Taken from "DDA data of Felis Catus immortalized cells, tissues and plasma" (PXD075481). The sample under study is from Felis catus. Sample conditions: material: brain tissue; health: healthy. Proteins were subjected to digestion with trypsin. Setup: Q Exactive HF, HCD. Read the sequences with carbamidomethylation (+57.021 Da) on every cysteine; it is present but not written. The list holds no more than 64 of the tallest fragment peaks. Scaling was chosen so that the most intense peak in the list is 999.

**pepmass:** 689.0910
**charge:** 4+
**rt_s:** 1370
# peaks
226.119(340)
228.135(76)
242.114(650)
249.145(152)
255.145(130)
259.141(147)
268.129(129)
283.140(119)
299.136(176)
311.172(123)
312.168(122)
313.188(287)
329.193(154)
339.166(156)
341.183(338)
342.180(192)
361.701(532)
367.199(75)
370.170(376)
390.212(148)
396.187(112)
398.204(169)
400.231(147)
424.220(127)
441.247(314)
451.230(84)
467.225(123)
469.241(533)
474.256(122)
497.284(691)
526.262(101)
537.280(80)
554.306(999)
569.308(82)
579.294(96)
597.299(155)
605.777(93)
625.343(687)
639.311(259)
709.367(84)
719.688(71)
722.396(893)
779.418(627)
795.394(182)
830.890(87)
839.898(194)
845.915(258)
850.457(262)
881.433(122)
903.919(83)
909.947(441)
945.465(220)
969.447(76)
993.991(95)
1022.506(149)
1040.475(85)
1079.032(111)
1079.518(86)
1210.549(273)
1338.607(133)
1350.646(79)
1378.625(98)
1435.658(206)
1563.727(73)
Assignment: GAP[Oxidation]GAVGAP[Oxidation]GPAGATGDRGEAGPAGPAGPAGPR
Assignment confidence: 0.65
Alternative assignments: n/a
Peak assignments: 554.306 y6; 722.396 y8; 497.284 y5; 625.343 y7; 242.114 b3; 779.418 y9; 469.241 b6; 361.701 y8++; 909.947 y21++; 370.170 b5; 226.119 internal GPA; 341.183 internal P[Oxidation]GAV; 441.247 a6; 850.457 y10; 845.915 y19++; 945.465 y22++; 839.898 b20++; 342.180 a5; 795.394 y18++; 299.136 b4; 398.204 internal P[Oxidation]GAVG; 339.166 internal AP[Oxidation]GP; 597.299 b8; 329.193 y3; 249.145 y5++; 1022.506 y24++; 390.212 y9++; 400.231 y4; 255.145 y2-NH3; 268.129 internal P[Oxidation]GP; 467.225 internal P[Oxidation]GPAGA; 881.433 y20++; 474.256 y11++; 312.168 y3-NH3; 283.140 internal GPAG; 396.187 internal P[Oxidation]GPAG; 1079.032 y25++; 526.262 b7; 579.294 b8-H2O; 993.991 y23++; 830.890 b20-H2O++; 709.367 y16++; 451.230 b6-H2O; 903.919 b22++; 569.308 a8; 537.280 y6-NH3; 228.135 internal GAV; 719.688 y25+++